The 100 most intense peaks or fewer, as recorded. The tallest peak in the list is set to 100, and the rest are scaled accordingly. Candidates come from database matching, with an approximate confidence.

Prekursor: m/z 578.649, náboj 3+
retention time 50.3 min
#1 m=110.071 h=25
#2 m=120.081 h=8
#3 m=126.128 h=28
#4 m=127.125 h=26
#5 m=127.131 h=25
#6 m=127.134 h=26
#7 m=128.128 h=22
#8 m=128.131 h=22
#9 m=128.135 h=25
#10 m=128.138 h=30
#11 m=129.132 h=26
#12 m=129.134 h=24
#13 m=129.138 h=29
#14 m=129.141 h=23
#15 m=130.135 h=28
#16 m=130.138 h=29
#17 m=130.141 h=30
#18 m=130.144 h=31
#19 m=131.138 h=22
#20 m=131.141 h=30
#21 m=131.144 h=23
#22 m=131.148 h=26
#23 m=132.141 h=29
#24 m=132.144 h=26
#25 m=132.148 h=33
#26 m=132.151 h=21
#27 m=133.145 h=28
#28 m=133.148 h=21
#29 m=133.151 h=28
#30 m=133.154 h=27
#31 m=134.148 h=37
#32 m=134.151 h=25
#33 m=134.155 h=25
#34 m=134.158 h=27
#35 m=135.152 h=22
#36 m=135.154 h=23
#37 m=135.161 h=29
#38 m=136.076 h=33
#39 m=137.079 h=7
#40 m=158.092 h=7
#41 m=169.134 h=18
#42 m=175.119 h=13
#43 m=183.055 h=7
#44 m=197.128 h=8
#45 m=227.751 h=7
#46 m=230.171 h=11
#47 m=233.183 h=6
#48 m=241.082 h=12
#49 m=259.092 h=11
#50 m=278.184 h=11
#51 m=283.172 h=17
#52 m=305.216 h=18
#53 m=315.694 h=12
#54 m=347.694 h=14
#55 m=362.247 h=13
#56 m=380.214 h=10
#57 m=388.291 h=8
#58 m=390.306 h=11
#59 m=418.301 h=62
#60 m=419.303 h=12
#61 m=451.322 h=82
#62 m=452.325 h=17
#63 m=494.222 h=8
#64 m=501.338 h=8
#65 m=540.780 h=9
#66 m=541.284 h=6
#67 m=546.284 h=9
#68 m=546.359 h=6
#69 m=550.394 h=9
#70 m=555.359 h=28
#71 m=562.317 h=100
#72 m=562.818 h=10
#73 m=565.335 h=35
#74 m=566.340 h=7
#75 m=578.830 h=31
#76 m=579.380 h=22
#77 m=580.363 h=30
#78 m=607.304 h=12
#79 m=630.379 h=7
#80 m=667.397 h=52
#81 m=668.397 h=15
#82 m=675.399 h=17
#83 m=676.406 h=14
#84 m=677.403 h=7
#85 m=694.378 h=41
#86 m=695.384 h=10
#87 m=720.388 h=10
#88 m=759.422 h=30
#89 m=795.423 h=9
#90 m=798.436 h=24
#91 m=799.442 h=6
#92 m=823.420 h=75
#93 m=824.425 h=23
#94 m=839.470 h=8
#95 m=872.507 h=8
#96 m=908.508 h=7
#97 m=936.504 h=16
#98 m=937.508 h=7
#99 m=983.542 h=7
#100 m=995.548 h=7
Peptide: [+304.2071]-LM[+15.9949]EEIMSEK[+304.2071]
Confidence: 99%
Other possibilities: none in contention
Calculated monoisotopic mass: 1732.9236 Da
Share of listed intensity explained: 73%
Bond coverage: 8 of 8
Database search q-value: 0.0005
Protein: Probable ATP-dependent RNA helicase DDX5 (DDX5, P17844)
Protein's organism: Homo sapiens
Neutral mass: 1732.925 Da
Stretches of unproven order: none
Matched peaks: y1 at 451.322, y2 at 580.363, y3 at 667.397, y4 at 798.436, b1 at 418.301, b2 at 565.335, b3 at 694.378, b4 at 823.420, b5 at 936.504, b2-CH4SO at 501.338, b3-CH4SO at 630.379, b4-CH4SO at 759.422, b5-CH4SO at 872.507, a1 at 390.306, a4 at 795.423, a5 at 908.508, cleaved tag at 305.216, reporter ion at 126.128, reporter ion at 127.125, reporter ion at 127.131, reporter ion at 127.134, reporter ion at 128.128, reporter ion at 128.131, reporter ion at 128.135, reporter ion at 128.138, reporter ion at 129.132, reporter ion at 129.134, reporter ion at 129.138, reporter ion at 129.141, reporter ion at 130.135, reporter ion at 130.138, reporter ion at 130.141, reporter ion at 130.144, reporter ion at 131.138, reporter ion at 131.141, reporter ion at 131.144, reporter ion at 131.148, reporter ion at 132.141, reporter ion at 132.144, reporter ion at 132.148, reporter ion at 132.151, reporter ion at 133.145, reporter ion at 133.148, reporter ion at 133.151, reporter ion at 133.154, reporter ion at 134.148, reporter ion at 134.151, reporter ion at 134.155, reporter ion at 134.158, reporter ion at 135.152, reporter ion at 135.154, reporter ion at 135.161, b1+i at 419.303, y1+i at 452.325, b2+i at 566.340, y3+i at 668.397, b3+i at 695.384, y4+i at 799.442, b4+i at 824.425, b5+i at 937.508

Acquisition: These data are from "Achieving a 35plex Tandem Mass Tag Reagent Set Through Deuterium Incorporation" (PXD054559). Species sampled: Homo sapiens. Recorded for this sample: material: cells. The peptides come from proteins digested with trypsin. Ion dissociation was performed by HCD.